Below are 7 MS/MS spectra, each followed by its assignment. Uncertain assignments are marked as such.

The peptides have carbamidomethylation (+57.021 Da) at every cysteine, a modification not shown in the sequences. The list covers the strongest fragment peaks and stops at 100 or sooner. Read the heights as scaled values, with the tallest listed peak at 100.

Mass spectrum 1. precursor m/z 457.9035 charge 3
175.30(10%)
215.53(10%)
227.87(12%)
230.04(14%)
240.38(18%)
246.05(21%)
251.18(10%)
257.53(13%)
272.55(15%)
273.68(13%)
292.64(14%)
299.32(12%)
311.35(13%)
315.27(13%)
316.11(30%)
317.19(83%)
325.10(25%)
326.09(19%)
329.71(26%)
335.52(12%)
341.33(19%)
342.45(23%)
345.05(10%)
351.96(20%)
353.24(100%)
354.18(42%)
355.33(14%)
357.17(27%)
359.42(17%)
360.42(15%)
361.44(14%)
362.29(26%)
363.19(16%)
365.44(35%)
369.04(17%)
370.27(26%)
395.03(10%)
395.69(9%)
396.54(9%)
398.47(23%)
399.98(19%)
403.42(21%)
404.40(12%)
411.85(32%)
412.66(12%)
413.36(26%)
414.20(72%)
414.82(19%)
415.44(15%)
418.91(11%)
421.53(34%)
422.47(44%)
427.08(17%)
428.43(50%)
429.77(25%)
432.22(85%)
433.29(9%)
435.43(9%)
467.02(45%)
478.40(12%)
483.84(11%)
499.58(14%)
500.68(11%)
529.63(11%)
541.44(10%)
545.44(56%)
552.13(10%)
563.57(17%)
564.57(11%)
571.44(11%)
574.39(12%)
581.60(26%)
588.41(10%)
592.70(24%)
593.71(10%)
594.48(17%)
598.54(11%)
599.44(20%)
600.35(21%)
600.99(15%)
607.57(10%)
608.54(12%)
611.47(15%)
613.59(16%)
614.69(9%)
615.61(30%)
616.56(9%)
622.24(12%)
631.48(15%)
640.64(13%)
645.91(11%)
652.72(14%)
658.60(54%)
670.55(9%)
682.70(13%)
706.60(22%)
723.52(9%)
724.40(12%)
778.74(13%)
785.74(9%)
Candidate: QFRRMAS[Phospho]PAVK isolated at M+1, 98%
Modified residues: phosphorylation on S7
Explained intensity: 14%
Observed mass: 1370.689 Da (M+1 peak)
Residues the ladder does not order: Q1-R3, M5-A6, V10-K11
Identified fragments: 246.05 is y2; 317.19 is y3; 395.69 is b6²⁺; 414.20 is y4; 432.22 is b3; 433.29 is b3 M+1; 588.41 is b4

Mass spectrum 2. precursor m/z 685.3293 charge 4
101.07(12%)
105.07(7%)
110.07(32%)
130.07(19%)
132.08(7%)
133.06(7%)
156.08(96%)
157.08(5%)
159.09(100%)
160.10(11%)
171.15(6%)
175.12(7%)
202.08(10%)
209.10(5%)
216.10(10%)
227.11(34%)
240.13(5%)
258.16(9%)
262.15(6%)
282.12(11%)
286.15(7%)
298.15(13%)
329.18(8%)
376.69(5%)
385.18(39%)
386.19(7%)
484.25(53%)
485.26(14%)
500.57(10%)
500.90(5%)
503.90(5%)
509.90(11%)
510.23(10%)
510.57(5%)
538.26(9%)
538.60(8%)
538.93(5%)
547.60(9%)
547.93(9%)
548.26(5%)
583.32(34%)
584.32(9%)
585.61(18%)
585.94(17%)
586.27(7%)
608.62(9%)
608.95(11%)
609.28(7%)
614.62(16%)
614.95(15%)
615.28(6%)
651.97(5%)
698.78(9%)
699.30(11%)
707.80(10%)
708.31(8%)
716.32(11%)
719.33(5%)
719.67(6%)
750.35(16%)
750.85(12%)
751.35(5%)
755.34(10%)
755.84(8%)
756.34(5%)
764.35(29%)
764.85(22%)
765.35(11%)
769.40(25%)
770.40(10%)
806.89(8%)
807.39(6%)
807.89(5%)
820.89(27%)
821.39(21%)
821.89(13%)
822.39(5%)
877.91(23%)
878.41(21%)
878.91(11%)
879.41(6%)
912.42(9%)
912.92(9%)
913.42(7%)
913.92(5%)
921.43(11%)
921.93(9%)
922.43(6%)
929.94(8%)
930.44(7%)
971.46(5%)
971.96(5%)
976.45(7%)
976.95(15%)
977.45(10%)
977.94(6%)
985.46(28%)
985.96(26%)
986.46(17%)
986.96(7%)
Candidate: unidentified
Observed mass: 2737.288 Da

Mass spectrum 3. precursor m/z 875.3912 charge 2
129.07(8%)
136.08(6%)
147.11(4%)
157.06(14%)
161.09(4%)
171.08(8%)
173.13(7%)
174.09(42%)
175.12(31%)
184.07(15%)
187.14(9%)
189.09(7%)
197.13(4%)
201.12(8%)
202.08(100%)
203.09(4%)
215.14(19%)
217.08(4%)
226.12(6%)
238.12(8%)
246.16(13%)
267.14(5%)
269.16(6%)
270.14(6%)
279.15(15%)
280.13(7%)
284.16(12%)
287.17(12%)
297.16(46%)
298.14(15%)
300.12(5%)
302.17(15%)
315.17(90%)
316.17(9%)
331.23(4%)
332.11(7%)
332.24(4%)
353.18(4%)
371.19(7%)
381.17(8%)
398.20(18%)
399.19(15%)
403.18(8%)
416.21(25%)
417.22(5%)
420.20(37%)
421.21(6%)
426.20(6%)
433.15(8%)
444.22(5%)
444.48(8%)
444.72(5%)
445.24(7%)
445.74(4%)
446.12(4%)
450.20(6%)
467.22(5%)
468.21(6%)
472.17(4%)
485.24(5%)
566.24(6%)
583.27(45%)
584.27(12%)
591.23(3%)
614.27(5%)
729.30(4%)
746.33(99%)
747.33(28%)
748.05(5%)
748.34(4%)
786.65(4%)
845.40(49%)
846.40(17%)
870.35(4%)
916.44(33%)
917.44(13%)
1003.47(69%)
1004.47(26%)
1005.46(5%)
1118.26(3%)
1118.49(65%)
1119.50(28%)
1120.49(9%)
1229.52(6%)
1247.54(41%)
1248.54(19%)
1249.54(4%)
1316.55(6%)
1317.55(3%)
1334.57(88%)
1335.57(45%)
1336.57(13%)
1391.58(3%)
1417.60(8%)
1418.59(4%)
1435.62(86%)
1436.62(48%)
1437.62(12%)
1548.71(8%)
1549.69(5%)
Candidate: no confident match
Observed mass: 1748.768 Da

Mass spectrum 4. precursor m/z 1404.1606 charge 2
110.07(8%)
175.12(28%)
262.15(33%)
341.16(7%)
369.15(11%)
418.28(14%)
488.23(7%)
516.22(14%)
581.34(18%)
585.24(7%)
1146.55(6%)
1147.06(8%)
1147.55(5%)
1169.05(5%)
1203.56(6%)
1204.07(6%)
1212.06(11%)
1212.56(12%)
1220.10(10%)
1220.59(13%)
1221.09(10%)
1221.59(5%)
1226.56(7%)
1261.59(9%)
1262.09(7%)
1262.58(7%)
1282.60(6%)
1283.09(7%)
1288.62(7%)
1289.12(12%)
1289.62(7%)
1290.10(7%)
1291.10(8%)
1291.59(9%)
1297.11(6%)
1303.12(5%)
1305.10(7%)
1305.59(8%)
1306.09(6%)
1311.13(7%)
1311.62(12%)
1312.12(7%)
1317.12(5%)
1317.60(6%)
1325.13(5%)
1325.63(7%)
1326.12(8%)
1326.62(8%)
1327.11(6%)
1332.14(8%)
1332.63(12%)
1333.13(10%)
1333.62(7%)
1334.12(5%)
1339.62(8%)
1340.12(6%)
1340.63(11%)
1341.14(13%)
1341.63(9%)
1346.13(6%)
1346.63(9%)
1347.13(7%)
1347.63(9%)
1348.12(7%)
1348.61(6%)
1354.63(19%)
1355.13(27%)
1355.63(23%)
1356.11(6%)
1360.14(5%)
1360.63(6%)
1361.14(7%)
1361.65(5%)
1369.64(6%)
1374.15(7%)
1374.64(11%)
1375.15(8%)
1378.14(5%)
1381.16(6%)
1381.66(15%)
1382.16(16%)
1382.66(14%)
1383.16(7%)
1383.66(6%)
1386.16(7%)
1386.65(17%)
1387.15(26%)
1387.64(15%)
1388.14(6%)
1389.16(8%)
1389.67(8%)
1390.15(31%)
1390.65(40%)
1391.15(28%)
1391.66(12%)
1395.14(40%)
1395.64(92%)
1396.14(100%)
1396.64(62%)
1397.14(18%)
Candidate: no confident match
Observed mass: 2806.307 Da

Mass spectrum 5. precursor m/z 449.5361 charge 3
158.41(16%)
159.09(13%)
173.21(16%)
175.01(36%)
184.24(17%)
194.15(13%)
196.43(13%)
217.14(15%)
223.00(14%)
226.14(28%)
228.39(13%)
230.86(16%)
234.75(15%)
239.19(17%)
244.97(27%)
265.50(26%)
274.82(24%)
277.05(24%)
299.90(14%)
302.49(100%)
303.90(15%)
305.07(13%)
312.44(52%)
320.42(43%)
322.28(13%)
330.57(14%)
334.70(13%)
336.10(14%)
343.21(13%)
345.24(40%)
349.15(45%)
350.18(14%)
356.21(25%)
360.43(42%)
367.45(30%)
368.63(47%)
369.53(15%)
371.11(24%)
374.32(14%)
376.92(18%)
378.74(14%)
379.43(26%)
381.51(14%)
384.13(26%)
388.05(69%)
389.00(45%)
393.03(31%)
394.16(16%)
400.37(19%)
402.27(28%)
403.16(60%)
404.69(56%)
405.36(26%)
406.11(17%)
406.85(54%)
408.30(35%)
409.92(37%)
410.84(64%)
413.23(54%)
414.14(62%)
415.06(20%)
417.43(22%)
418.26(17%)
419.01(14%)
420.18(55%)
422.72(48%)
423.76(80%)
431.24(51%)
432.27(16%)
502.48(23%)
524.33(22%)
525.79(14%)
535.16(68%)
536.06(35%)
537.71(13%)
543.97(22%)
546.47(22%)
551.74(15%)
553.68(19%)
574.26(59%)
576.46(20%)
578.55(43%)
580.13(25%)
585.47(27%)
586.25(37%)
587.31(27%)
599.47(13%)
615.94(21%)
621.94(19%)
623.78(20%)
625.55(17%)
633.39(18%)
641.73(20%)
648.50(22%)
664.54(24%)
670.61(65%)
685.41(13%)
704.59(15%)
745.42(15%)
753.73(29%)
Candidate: no peptide assigned
Observed mass: 1345.586 Da

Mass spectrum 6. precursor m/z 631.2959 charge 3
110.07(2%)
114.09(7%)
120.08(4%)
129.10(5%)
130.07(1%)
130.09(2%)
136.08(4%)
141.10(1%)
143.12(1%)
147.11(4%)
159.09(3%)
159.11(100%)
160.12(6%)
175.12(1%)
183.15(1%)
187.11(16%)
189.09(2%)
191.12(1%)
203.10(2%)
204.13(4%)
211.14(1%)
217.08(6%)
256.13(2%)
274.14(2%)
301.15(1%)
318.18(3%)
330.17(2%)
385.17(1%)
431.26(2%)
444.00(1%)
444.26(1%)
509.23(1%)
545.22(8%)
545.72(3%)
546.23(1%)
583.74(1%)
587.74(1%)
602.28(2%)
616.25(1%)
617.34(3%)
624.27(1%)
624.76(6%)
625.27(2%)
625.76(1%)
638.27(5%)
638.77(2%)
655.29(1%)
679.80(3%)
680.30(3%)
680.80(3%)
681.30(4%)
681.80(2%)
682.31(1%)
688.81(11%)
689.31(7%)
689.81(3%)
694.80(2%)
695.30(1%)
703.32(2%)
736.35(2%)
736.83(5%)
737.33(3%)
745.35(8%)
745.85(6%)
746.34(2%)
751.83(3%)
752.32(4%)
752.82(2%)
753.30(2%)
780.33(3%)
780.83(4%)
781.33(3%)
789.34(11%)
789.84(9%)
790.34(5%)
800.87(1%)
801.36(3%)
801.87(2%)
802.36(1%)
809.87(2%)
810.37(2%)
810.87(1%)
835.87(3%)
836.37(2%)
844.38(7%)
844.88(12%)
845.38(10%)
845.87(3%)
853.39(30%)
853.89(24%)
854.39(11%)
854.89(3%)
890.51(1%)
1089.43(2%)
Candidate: SEGQLM[Oxidation]SIY[Phospho]ELQQAAK, 50% or SEGQLM[Oxidation]S[Phospho]IYELQQAAK, 35%
Observed mass: 1890.866 Da
Identified fragments under the best match: 129.10 is y1-H2O; 147.11 is y1; 217.08 is b2; 545.22 is y5; 689.31 is y11²⁺; 745.85 is y12²⁺; 844.38 is b8-H2O; 845.38 is b8-NH3

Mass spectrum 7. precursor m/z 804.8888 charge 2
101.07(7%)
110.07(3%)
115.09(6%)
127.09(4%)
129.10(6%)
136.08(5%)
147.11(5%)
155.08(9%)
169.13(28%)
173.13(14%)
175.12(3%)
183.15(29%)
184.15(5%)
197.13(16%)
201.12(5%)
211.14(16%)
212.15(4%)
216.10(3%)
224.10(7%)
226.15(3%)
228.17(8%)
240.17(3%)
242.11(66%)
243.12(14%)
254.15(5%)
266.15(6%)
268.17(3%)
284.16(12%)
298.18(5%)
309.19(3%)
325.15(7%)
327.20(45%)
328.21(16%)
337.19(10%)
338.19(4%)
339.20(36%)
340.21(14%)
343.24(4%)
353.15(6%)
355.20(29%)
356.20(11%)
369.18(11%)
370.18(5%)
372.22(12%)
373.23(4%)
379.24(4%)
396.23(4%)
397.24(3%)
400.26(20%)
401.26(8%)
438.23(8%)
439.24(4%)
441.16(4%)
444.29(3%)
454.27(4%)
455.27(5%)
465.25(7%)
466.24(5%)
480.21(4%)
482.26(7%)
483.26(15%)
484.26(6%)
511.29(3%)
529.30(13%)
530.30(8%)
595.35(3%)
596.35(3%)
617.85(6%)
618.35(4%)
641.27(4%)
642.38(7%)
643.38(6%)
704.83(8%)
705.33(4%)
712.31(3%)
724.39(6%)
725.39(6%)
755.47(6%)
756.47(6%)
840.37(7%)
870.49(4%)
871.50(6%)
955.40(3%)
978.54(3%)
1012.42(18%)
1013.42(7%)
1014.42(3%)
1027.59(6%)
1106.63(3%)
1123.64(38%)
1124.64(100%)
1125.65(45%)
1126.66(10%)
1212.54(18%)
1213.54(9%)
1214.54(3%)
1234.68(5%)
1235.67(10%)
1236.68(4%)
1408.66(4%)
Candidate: EIIKPGEET[Phospho]PVCR isolated at M+1, 98%
Modified residues: phosphorylation on T9
Explained intensity: 16%
Observed mass: 1607.763 Da (M+1 peak)
Residues the ladder does not order: E1-K4, P5-E8, T9-C12
Identified fragments: 175.12 is y1; 372.22 is y6-H3PO4²⁺; 712.31 is y5; 1124.64 is y9; 1125.65 is y9 M+1

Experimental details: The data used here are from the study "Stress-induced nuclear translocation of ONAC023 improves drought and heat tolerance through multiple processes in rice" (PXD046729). Sample species: Oryza sativa. The mass spectrometer used for acquisition was LTQ Orbitrap Velos. Fragment masses are of low resolution, good to about 0.5 m/z.